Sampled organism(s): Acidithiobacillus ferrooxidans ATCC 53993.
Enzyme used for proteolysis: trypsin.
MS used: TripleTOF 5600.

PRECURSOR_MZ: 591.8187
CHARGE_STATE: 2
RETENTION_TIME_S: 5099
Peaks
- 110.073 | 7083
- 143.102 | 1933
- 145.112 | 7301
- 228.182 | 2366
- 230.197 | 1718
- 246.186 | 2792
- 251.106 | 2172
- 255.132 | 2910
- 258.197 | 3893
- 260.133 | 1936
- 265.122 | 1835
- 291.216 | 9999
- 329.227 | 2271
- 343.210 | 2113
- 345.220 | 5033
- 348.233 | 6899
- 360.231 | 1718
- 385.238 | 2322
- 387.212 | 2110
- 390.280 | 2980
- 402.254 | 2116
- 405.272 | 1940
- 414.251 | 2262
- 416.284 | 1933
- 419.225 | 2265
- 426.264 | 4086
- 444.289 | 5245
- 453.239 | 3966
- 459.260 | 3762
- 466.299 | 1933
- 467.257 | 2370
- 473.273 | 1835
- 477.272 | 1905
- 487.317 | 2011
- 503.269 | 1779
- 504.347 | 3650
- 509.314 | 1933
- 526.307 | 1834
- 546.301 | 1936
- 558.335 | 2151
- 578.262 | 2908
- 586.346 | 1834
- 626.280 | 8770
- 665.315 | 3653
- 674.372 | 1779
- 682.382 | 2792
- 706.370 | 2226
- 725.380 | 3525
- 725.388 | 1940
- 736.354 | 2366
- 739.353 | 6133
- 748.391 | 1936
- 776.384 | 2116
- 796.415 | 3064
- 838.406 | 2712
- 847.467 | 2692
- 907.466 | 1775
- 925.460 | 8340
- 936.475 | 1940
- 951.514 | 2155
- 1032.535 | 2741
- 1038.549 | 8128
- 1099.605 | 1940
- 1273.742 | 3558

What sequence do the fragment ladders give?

At charge 2+, a precursor m/z of 591.8187 gives a neutral mass of 1181.623 Da.

y ions in order from the C-terminus, measured from water plus a proton (19.018):
y1 291.216: +272.198 = K(+144.10)
y2 348.233: +57.017 = G
y3 477.272: +129.039 = E
y4 626.280: +149.008 = C(+45.99)
y5 739.353: +113.073 = L/I
y6 838.406: +99.053 = V
Mass difference, last y ion to MH+: 344.22 = tentatively L/I + S, or T + V, after taking off the terminal +144.10, order unknown

b series, N-terminal residue first, counted from a proton (1.007):
b1 258.197: +257.190 = L/I with the terminal +144.10
b2 345.220: +87.023 = S
b3 444.289: +99.069 = V
b5 706.370: +262.081 = tentatively C(+45.99) + L/I, or D + F, or D + M(+15.99), or M + M, order unknown
Interval from the last b ion to the full peptide (MH+ less H2O): 458.25 = a gap that this step does not resolve

(+144.10)-ISVIC(+45.99)EGK(+144.10), calculated mass 1181.639 Da, is the peptide that was matched. Note that the steps do not separate L from I.

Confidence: very strong, 99%
Annotation: 230.197 a1, 258.197 b1, 291.216 y1, 345.220 b2, 348.233 y2, 444.289 b3, 459.260 y3-H2O, 477.272 y3, 626.280 y4, 706.370 b5, 739.353 y5, 838.406 y6, 907.466 y7-H2O, 925.460 y7